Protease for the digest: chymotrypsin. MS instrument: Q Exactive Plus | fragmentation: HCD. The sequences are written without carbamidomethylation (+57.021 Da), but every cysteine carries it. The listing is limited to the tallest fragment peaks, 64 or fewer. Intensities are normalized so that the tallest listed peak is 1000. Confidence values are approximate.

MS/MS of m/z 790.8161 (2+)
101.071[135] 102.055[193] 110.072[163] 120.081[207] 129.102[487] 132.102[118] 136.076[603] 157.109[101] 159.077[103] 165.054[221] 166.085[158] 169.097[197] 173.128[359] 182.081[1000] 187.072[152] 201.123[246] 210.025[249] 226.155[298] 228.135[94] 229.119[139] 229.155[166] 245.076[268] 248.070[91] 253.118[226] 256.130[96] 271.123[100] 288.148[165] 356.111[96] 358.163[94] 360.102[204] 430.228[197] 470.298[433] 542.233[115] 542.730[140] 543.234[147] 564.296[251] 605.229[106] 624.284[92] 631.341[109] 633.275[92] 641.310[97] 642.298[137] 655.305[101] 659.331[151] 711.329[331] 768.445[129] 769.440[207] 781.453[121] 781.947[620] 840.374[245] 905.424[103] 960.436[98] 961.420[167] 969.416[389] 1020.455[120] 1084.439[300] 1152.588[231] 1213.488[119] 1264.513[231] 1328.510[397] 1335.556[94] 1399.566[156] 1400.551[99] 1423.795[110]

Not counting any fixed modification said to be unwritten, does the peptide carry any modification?
Yes. Modification(s): oxidation on M5.

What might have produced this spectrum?
MRYLM(ox)EEDEDAY [almost certain, 99%]

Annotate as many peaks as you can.
102.055 = immonium E; 136.076 = immonium Y; 182.081 = y1; 253.118 = y2; 271.123 = b2-NH3; 288.148 = b2; 360.102 = internal-DED; 542.730 = b8²⁺; 543.234 = b8²⁺+i; 564.296 = b4; 711.329 = b5; 840.374 = b6; 905.424 = b7-CH4SO; 969.416 = b7; 1084.439 = b8; 1213.488 = b9; 1264.513 = b10-CH4SO; 1328.510 = b10; 1335.556 = b11-CH4SO

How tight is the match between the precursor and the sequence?
The error is +0.4 ppm, given a calculated m/z of 790.8158.

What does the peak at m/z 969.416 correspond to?
The ion at m/z 969.416 is b7, corresponding to the first 7 residues (MRYLMEE), charge 1+.

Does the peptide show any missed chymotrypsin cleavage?
Yes; the enzyme missed 2, after Y3 and L4.

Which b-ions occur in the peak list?
b2, b4, b5, b6, b7, b8, b9 and b10.